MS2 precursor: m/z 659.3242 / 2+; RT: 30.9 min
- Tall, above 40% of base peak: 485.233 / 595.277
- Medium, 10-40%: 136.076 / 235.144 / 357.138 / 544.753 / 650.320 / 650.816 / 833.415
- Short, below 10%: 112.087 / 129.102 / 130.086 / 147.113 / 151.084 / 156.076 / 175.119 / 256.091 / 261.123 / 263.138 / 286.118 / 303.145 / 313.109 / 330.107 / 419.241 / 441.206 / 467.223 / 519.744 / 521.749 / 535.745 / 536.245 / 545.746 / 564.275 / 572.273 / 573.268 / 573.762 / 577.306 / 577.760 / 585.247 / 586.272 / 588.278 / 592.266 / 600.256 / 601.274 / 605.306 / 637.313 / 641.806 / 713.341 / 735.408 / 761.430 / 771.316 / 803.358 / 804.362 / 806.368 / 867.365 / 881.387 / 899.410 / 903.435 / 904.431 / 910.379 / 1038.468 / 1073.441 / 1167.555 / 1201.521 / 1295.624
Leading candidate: not identified
Measured neutral mass: 1316.634 Da

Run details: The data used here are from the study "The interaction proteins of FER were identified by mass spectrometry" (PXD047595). Species: Arabidopsis thaliana. The proteins were cleaved with trypsin. How were the spectra acquired? On Q Exactive Plus, using HCD.